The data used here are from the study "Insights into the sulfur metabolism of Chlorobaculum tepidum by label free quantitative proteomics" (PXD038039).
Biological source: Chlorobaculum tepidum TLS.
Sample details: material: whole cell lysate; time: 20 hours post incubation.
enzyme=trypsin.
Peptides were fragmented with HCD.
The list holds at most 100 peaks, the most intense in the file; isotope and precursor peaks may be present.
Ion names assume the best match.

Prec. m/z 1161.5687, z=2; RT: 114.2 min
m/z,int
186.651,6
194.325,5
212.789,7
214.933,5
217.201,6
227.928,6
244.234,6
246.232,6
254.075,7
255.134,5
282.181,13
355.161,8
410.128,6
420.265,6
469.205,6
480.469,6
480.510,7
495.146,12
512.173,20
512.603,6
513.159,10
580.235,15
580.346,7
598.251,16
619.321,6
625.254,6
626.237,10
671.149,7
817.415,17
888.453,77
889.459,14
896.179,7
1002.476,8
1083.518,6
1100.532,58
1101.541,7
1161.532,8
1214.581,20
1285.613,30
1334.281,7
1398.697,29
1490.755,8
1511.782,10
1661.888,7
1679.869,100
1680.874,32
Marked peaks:
  282.181 internal IPA
  512.173 b_6-H2O
  513.159 b_6-NH3
  580.346 internal PAIIAN
  619.321 y_6
  625.254 b_7-H2O
  626.237 b_7-NH3
  817.415 y_8
  888.453 y_9
  889.459 y_9 isotope
  1100.532 y_11
  1101.541 y_11 isotope
  1214.581 y_12
  1285.613 y_13
  1398.697 y_14
  1511.782 y_15
  1679.869 y_17
  1680.874 y_17 isotope
Best candidate: EGGDNGIPAIIANPDAPTSQAASR
Conf.: 90%
Modified residues: none
Elemental formula: C96H156N30O37
Calculated mass: 2321.1248 Da
Error: -0.8 ppm
Share of listed intensity explained: 70%
Bonds covered: 9 of 23
Measured neutral mass: 2321.123 Da
Stretches of unproven order: E1-I7, P8-A9, P14-D15, P17-T18, S19-R24